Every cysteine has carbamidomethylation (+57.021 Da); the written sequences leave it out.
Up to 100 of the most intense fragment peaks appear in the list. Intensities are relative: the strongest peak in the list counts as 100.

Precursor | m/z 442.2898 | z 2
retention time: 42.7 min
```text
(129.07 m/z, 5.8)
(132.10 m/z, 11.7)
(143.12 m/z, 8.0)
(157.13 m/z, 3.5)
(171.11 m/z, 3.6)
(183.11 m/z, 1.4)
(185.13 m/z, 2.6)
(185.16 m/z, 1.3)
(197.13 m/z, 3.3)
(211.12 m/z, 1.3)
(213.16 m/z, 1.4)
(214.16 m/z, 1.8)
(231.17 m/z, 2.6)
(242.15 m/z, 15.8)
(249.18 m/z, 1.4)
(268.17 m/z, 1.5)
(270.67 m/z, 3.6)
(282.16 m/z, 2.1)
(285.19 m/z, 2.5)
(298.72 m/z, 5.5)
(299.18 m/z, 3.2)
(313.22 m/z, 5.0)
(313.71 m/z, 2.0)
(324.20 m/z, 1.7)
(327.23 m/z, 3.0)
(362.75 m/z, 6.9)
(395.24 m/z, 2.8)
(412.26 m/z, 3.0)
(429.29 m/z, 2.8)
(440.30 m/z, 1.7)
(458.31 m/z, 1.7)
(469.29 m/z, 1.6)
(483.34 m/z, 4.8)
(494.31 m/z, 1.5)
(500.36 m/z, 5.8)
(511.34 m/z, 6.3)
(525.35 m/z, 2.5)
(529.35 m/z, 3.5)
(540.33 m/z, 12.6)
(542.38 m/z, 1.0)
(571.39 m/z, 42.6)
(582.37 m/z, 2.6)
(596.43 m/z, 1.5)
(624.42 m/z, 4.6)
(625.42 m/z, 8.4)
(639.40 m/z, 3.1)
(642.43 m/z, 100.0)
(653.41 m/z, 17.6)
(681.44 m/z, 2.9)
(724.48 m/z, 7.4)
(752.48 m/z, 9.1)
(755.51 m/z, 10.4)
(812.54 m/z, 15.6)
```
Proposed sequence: AGLAARLVL
Estimated confidence: 0.99
Modified residues: none | Theoretical neutral mass: 882.5651 Da | Precursor mass error: -0.0 ppm | Backbone bonds with an ion: 8 of 8 | Measured neutral mass: 882.565 Da
Identified fragments:
129.07  b2
132.10  y1
143.12  internal-GL-CO
157.13  internal-LA-CO
171.11  internal-GL
185.13  internal-LA
213.16  y2-H2O
214.16  a3
231.17  y2
242.15  b3
270.67  b6²⁺
299.18  internal-AAR
440.30  internal-ARLV
500.36  y4
540.33  b6
571.39  y5
625.42  a7
642.43  y6
653.41  b7
724.48  a8
752.48  b8
755.51  y7
812.54  y8

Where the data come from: Recorded for this sample: run type: standard. Spectra were acquired by HCD fragmentation. The sample consists of synthetic peptides.